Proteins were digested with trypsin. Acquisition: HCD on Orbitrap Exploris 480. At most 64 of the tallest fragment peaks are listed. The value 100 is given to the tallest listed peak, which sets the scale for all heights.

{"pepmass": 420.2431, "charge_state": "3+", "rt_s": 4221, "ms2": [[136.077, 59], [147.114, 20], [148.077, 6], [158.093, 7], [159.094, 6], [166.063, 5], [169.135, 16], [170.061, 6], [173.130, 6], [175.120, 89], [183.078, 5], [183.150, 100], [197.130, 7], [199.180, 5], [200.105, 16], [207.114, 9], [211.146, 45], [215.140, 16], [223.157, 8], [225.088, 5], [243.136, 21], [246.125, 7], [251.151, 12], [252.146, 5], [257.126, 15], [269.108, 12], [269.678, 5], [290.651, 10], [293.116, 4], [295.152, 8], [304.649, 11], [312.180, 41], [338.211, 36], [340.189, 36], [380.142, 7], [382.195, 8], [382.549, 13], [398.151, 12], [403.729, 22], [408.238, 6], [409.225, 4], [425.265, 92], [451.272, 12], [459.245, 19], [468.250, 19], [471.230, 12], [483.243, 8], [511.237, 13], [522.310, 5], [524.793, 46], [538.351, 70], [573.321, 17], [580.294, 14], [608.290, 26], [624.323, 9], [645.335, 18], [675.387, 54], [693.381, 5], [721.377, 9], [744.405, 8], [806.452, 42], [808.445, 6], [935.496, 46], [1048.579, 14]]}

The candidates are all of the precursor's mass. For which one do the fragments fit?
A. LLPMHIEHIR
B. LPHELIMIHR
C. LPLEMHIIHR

(C)
Count of matched b and y ions: 5 for A, 7 for B and 15 for C.

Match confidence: 99%
Peaks accounted for:
- 158.093: y1-NH3
- 175.120: y1
- 183.150: a2
- 211.146: b2
- 215.140: internal-LE-CO
- 223.157: internal-HI-CO
- 243.136: internal-LE
- 251.151: internal-HI
- 269.108: internal-MH
- 269.678: y4²⁺
- 295.152: y2-NH3
- 312.180: y2
- 338.211: y5²⁺
- 340.189: internal-PLE
- 380.142: internal-EMH-H2O
- 382.195: internal-MHI
- 382.549: y9³⁺
- 398.151: internal-EMH
- 403.729: y6²⁺
- 408.238: y3-NH3
- 425.265: y3
- 459.245: y7-H2O²⁺
- 468.250: y7²⁺
- 471.230: internal-PLEM
- 511.237: internal-LEMH
- 524.793: y8²⁺
- 538.351: y4
- 573.321: y9²⁺
- 608.290: internal-PLEMH
- 693.381: a6
- 721.377: b6
- 806.452: y6
- 935.496: y7
- 1048.579: y8